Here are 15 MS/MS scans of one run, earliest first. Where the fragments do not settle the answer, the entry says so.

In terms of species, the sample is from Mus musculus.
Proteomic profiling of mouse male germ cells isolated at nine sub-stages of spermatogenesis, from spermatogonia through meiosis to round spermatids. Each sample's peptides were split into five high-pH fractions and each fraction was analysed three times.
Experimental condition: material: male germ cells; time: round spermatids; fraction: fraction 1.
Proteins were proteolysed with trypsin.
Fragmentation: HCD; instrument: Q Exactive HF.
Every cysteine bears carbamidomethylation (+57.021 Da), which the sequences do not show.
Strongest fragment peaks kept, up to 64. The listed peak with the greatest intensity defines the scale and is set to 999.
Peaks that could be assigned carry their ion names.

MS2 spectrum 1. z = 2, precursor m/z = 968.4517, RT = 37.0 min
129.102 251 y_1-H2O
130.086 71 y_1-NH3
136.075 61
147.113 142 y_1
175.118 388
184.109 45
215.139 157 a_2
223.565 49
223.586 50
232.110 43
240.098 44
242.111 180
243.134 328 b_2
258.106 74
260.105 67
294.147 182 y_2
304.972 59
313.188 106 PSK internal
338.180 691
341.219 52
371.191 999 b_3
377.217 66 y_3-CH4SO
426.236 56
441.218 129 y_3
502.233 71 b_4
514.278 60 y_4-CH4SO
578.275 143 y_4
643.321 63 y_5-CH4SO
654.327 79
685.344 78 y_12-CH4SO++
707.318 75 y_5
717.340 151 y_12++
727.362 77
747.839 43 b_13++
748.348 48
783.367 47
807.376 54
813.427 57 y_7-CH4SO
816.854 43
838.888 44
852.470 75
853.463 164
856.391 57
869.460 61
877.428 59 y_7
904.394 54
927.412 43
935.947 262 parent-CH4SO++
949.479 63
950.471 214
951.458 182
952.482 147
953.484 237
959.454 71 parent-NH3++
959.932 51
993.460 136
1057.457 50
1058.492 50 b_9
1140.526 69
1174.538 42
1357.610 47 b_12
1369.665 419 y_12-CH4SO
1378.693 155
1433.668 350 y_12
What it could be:
1) LEQMPSKEDAVEHFM(+15.99)K picked at isotope +1, probability 99%
Theoretical neutral mass: 1933.8914 Da
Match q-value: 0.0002
Measured neutral mass: 1934.889 Da (M+1 peak)
Residues whose order the peaks leave open: L1-E2, P5-D9, A10-V11

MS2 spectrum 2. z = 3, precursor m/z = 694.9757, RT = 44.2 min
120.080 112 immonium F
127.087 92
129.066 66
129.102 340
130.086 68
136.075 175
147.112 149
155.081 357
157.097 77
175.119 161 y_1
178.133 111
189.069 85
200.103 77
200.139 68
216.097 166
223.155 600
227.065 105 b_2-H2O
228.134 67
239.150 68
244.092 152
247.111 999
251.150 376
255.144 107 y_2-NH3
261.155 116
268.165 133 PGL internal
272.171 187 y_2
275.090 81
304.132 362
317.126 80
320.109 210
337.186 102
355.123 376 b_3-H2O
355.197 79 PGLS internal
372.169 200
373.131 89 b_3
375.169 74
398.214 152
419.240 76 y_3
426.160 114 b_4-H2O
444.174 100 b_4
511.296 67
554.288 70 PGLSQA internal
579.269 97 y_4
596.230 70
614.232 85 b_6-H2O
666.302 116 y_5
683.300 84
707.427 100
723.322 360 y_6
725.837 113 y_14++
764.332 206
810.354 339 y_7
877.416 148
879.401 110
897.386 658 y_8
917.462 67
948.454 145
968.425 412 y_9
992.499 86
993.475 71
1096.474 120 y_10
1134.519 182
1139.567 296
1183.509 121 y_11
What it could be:
1) EDQASTPGLSQASSGSCFPR picked at isotope +1, probability 99%
Theoretical neutral mass: 2080.9120 Da
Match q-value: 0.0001
Measured neutral mass: 2081.905 Da (M+1 peak)
Residues whose order the peaks leave open: E1-Q3, S5-T6, P7-L9

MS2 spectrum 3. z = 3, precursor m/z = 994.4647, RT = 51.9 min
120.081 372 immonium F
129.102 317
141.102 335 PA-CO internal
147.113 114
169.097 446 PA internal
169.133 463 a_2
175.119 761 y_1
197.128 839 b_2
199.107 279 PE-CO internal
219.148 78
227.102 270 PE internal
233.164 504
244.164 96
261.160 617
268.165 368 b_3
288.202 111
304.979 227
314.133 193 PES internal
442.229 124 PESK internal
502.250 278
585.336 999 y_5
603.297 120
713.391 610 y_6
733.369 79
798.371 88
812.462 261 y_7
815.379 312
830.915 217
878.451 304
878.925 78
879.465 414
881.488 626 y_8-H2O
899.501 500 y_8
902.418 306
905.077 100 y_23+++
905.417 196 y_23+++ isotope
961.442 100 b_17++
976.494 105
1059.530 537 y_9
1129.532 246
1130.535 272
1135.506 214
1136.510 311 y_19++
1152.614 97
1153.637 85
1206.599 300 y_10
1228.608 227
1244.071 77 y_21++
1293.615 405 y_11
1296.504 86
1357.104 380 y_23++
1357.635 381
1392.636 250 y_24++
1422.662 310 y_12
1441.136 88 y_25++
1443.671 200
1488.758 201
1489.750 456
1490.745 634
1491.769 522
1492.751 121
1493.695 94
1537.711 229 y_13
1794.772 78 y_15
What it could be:
1) VPAPESKPGHWEQDESFCSVQPELAR picked at isotope +1, probability 99%
Theoretical neutral mass: 2979.3821 Da
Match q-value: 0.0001
Measured neutral mass: 2980.372 Da (M+1 peak)
Residues whose order the peaks leave open: P4-E5, S6-K7, P8-W11, E12-Q13, P22-A25

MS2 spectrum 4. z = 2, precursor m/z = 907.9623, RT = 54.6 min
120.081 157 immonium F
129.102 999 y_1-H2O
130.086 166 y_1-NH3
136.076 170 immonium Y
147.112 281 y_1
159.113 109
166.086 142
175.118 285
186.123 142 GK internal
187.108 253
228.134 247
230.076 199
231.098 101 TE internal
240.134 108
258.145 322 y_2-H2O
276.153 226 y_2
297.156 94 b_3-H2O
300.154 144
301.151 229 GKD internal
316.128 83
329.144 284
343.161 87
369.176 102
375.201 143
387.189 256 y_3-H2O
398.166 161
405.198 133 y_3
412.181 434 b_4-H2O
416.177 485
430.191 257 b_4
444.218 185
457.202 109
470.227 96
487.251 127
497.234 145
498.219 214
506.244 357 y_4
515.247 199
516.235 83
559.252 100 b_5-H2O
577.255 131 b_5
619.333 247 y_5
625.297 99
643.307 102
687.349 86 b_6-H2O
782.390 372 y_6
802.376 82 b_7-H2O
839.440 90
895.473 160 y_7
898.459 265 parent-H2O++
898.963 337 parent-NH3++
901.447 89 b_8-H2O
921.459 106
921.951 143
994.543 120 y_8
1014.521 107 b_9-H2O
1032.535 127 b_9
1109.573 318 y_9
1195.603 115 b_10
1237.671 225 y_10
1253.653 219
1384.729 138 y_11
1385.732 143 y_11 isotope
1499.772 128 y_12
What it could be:
1) EGKDFKDVIYLTEEK picked at isotope +1, probability 99%
Theoretical neutral mass: 1812.9145 Da
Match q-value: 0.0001
Measured neutral mass: 1813.910 Da (M+1 peak)
Residues whose order the peaks leave open: E1-K3

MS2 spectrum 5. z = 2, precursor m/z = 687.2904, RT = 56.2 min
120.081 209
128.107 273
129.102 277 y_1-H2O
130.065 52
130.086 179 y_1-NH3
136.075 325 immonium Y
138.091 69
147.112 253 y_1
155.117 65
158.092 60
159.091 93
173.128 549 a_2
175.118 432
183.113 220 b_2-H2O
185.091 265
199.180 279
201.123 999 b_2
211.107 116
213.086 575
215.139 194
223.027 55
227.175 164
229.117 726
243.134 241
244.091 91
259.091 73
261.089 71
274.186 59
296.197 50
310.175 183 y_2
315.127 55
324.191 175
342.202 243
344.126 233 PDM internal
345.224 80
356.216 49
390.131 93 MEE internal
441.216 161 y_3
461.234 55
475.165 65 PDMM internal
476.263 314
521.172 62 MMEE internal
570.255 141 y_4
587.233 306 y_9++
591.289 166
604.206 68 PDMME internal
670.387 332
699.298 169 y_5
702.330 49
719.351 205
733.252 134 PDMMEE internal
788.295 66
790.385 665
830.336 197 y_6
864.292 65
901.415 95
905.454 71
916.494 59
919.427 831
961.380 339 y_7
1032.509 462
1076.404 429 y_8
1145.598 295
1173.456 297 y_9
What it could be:
1) VTPDMMEEMYK, probability 99%
Theoretical neutral mass: 1372.5713 Da
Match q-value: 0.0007
Measured neutral mass: 1372.566 Da
Specificity: one end was not made by the enzyme
Residues whose order the peaks leave open: V1-T2

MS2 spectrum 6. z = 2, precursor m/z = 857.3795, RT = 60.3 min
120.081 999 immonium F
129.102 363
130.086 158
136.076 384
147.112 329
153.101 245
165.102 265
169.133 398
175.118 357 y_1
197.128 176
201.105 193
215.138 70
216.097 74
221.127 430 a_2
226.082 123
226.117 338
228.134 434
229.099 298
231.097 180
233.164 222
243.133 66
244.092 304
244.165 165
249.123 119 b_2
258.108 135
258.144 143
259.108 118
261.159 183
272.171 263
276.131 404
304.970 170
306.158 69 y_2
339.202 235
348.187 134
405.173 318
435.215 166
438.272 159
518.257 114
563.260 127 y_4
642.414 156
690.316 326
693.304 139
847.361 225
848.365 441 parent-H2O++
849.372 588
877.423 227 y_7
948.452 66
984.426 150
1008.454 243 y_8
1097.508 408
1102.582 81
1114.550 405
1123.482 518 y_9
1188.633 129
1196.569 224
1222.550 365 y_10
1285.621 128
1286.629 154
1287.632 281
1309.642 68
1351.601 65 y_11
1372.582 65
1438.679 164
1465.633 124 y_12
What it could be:
1) TFNEVDMSNIQEMR, probability 99%
Theoretical neutral mass: 1712.7498 Da
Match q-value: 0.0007
Measured neutral mass: 1712.744 Da
Specificity: one end was not made by the enzyme
Residues whose order the peaks leave open: T1-F2, S8-I10, Q11-E12

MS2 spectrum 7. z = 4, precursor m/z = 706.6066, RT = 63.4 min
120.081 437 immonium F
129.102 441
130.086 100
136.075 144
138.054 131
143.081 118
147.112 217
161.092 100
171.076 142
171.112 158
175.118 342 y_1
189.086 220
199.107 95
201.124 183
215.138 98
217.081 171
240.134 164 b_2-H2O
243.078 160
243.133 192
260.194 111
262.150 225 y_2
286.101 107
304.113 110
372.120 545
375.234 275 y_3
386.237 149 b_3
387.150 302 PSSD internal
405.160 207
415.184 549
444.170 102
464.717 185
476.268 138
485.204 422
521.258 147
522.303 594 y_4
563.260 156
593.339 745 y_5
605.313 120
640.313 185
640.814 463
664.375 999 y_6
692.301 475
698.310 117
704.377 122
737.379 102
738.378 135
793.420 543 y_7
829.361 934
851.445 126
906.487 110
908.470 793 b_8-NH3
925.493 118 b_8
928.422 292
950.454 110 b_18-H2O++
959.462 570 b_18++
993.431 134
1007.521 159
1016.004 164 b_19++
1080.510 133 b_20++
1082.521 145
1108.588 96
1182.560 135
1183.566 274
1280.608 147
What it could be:
1) KEKPELAEPSHLN(+0.98)GPSSDLEAAFLSR, probability 70%
Measured neutral mass: 2822.397 Da

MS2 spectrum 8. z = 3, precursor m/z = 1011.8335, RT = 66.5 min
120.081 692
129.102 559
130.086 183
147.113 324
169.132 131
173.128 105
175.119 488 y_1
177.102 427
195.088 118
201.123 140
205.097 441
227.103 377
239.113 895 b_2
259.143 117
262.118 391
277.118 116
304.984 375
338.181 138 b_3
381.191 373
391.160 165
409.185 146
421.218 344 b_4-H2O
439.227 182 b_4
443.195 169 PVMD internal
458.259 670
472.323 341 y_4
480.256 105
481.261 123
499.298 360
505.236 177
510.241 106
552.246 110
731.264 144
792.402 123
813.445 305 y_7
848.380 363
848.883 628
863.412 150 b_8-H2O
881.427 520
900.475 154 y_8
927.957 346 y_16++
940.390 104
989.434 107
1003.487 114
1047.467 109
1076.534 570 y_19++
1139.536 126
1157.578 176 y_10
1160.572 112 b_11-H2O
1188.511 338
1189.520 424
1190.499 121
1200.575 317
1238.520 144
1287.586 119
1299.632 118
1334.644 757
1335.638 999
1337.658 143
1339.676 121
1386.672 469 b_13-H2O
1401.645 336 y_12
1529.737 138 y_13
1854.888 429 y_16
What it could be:
1) HTVTPVMDPSLPEVKEDEQSPEDALLR picked at isotope +1, probability 90%
Theoretical neutral mass: 3031.4808 Da
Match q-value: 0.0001
Measured neutral mass: 3032.479 Da (M+1 peak)
Residues whose order the peaks leave open: H1-T2, P5-D8, P9-L11, P12-V14, E16-D17, E18-Q19, P21-D23, A24-L26

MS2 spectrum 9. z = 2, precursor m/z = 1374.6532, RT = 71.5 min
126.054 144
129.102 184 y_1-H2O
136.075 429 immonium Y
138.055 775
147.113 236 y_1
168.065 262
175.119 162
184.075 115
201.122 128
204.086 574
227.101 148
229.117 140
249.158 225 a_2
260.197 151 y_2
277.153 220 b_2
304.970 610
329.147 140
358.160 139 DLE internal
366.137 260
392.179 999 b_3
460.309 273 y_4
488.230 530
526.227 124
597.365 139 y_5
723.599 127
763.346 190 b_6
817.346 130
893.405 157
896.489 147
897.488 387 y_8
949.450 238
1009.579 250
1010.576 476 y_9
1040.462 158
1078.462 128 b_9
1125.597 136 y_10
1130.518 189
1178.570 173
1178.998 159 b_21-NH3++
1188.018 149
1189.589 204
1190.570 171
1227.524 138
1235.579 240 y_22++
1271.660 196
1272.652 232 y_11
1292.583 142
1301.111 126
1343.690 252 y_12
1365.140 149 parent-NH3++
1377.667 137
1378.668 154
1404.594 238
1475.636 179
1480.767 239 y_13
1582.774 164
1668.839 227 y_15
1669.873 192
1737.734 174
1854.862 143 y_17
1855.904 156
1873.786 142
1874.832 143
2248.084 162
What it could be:
1) YLDLEEEADSTHAFDLGQN(+0.98)HSIIK picked at isotope +2, probability 75%
2) YLDLEEEADSTHAFDLGQ(+0.98)NHSIIK picked at isotope +2, probability 15%
Measured neutral mass: 2747.292 Da (M+2 peak)

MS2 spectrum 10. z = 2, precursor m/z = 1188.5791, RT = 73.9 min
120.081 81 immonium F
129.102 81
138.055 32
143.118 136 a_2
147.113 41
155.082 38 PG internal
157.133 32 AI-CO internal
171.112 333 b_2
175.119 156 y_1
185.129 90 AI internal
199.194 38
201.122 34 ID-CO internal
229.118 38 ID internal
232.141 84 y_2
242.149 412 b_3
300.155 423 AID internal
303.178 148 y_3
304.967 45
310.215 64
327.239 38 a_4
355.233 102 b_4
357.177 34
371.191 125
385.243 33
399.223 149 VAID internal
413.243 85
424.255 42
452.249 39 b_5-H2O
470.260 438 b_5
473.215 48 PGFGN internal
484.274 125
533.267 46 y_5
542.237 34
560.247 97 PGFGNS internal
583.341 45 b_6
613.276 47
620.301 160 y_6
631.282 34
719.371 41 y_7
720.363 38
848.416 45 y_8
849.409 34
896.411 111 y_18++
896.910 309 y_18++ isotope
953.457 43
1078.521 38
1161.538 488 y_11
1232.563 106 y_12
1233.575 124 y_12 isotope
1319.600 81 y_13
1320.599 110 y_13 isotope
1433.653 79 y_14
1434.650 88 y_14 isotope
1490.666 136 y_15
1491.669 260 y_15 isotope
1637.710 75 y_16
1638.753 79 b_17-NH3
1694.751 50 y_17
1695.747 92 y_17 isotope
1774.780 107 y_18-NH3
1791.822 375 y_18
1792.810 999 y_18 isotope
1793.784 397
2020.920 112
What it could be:
1) AVAIDLPGFGNSAPSEEVSTEAGR picked at isotope +2, probability 99%
Theoretical neutral mass: 2373.1448 Da
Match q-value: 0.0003
Measured neutral mass: 2375.144 Da (M+2 peak)
Residues whose order the peaks leave open: A1-V2, P14-E16, T20-E21

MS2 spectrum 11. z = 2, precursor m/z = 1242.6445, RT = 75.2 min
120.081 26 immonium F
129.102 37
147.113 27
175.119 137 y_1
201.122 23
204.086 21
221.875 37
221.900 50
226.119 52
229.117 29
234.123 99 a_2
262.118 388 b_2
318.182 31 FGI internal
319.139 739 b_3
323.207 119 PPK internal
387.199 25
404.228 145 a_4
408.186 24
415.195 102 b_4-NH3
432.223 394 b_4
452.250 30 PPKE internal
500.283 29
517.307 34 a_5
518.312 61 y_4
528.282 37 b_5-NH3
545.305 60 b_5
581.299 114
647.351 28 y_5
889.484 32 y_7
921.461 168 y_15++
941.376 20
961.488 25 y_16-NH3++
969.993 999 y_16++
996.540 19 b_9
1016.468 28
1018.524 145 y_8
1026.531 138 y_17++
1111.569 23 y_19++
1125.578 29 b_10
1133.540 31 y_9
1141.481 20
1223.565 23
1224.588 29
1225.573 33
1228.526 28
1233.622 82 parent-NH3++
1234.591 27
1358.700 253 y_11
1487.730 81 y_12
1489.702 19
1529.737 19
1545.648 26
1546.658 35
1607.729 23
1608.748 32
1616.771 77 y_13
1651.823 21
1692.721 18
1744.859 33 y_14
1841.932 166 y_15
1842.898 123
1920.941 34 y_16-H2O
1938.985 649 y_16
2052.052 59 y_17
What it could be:
1) NFGILPPKEEPKDEIEEMVLR picked at isotope +1, probability 99%
Theoretical neutral mass: 2482.2778 Da
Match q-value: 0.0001
Measured neutral mass: 2483.274 Da (M+1 peak)
Residues whose order the peaks leave open: N1-F2, P11-K12, I15-E16, M18-L20

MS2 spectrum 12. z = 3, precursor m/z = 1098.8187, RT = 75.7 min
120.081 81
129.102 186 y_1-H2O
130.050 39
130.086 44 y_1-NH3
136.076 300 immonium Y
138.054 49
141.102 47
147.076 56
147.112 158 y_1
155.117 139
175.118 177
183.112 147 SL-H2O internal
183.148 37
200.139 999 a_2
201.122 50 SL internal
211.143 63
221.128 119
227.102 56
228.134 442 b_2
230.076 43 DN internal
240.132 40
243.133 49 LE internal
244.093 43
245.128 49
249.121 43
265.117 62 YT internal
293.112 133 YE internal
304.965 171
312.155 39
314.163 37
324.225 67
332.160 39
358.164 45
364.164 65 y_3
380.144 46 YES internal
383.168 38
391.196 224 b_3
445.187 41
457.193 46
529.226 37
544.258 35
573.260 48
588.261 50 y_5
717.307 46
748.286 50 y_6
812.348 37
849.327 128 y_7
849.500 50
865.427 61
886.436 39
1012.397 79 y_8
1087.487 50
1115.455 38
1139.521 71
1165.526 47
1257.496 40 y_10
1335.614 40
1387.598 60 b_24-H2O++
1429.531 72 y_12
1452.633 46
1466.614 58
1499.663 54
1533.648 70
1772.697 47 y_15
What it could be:
1) NIYESLDEVTIKDTLEGDNMYTCSHCGK picked at isotope +2, probability 90%
Theoretical neutral mass: 3291.4370 Da
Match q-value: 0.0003
Measured neutral mass: 3293.434 Da (M+2 peak)
Residues whose order the peaks leave open: N1-I2, E4-D13, T14-E16, G17-D18, N19-M20, S24-H25, C26-G27

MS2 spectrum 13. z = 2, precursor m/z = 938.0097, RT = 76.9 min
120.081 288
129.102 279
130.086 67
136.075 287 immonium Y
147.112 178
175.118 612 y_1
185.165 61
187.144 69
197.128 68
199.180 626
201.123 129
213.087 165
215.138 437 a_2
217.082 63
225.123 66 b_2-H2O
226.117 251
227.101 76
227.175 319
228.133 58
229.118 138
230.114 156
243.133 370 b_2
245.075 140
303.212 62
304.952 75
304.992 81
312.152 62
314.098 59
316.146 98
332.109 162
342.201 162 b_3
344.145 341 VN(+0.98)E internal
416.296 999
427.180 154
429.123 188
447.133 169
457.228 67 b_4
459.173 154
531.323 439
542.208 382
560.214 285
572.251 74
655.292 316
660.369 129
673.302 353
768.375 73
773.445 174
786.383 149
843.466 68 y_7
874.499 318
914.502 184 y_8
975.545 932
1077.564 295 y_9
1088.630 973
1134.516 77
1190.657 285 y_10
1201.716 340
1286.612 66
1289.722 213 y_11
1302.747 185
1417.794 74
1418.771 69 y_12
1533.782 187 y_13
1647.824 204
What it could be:
1) ELVN(+0.98)EVIYAAQENLIR, probability 85%
Theoretical neutral mass: 1873.9785 Da
Measured neutral mass: 1874.005 Da
Residues whose order the peaks leave open: E1-L2, A10-I15

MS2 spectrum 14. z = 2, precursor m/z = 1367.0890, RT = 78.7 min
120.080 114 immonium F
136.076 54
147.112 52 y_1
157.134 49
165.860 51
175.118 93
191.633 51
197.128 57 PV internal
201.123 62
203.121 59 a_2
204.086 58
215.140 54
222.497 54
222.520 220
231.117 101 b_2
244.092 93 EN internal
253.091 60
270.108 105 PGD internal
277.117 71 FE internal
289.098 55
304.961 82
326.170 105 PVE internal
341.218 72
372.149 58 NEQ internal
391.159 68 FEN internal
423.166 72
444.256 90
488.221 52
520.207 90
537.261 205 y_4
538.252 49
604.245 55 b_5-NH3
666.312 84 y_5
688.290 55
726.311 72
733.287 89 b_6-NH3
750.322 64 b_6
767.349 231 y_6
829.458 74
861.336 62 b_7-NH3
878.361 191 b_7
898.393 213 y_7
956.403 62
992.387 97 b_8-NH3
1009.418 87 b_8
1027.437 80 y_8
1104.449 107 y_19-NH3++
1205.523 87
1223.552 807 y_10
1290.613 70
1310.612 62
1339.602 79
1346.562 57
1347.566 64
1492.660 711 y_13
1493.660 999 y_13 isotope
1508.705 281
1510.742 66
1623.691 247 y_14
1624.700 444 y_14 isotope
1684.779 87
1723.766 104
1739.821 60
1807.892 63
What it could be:
1) VMFENEQMVMPGDPVEMTEFQDK picked at isotope +2, probability 99%
Theoretical neutral mass: 2730.1685 Da
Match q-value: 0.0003
Measured neutral mass: 2732.163 Da (M+2 peak)
Residues whose order the peaks leave open: V1-M2, F3-E6, P11-D13, P14-V15, F20-D22

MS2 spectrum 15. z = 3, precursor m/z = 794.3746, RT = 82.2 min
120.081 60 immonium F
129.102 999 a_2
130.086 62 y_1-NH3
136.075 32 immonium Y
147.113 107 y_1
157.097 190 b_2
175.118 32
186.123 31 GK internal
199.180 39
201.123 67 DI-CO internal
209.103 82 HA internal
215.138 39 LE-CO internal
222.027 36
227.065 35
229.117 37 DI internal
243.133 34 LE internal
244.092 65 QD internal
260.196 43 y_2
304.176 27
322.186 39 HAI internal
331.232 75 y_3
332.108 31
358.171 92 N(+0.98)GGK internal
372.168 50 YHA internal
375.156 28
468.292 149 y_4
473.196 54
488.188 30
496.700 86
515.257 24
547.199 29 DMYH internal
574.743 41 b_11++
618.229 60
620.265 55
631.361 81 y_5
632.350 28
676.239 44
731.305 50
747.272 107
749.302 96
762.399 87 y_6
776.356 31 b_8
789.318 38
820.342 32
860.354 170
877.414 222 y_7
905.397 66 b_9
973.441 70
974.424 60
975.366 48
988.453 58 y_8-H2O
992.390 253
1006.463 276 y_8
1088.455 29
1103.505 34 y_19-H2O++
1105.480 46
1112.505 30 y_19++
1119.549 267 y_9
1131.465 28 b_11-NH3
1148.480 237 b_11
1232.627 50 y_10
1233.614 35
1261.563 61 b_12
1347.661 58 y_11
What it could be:
1) GVN(+0.98)GGKDFEQDILEDMYHAIK picked at isotope +1, probability 90%
Theoretical neutral mass: 2379.1053 Da
Measured neutral mass: 2380.102 Da (M+1 peak)
Residues whose order the peaks leave open: G1-V2, N3-F8